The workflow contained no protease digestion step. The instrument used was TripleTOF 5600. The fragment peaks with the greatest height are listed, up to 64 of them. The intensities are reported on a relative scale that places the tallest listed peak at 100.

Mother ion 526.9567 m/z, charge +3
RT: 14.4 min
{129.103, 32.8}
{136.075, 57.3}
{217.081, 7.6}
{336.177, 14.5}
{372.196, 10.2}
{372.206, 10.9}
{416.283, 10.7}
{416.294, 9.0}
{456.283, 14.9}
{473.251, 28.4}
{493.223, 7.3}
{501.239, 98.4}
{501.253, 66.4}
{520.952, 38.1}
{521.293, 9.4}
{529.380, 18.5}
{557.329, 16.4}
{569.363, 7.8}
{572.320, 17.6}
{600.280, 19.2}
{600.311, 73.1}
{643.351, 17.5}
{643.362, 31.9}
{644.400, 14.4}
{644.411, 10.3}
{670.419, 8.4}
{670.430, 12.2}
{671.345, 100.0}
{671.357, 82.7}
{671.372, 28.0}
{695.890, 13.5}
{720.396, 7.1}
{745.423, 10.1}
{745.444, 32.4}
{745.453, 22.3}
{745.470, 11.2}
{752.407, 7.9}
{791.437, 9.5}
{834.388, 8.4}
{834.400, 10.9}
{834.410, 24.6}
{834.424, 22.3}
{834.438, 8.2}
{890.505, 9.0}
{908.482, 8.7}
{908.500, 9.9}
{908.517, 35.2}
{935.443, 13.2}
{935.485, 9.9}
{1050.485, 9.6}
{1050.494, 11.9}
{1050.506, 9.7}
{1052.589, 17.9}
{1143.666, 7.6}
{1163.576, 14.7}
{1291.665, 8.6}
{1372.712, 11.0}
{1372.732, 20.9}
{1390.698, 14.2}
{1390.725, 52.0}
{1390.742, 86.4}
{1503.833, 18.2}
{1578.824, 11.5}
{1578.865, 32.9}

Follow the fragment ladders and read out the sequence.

Precursor neutral mass is 1577.848 Da (m/z 526.9567, charge state 3+).

y ions: C-terminus first, starting mass water plus a proton (19.018):
y 416.283: +397.265 = residues left unassigned
y 529.380: +113.097 = L/I
y 644.400: +115.020 = D
y 745.444: +101.044 = T
y 908.517: +163.073 = Y
From: last y ion; to: whole peptide (MH+); difference: 670.34 = residues left unassigned

b fragments, read from the N-terminus, starting with one proton (1.007):
b 372.196: +371.189 = residues left unassigned
b 501.239: +129.043 = E
b 600.311: +99.072 = V
b 671.345: +71.034 = A
b 834.410: +163.065 = Y
b 935.443: +101.033 = T
b 1050.485: +115.042 = D
b 1163.576: +113.091 = L/I
b 1291.665: +128.089 = K
b 1390.725: +99.060 = V
From the end of the b ladder to the whole peptide (MH+, less water): 170.12 = a gap, perhaps A + V, or G + L/I

Reading, N- to C-terminus: [371.189]EVAYTDLKV[170.12] (unresolved stretches are given as masses). L = Leu or Ile.

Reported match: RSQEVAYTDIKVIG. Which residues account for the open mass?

- RSQ: calculated 371.192, observed 371.189
- IG: calculated 170.106, observed 170.12
Peptide mass: 1577.841 Da (calculated).

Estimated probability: 99%
Labelled peaks: imm. Y at 136.08 | int. TD at 217.08 | b6++ at 336.18 | b3 at 372.20 | y4 at 416.28 | int. DIKV at 456.28 | a4 at 473.25 | int. YTDI at 493.22 | b4 at 501.24 | precursor-H2O+++ at 520.95 | precursor-NH3+++ at 521.29 | y5 at 529.38 | a5 at 572.32 | b5 at 600.31 | a6 at 643.35 | y6 at 644.40 | b6 at 671.35 | b12++ at 695.89 | y7 at 745.44 | b13++ at 752.41 | b7 at 834.41 | y8-H2O at 890.51 | y8 at 908.52 | b8 at 935.44 | b9 at 1050.49 | b10 at 1163.58 | b11 at 1291.67 | b12-H2O at 1372.71 | b12 at 1390.73 | b13 at 1503.83 | precursor at 1578.87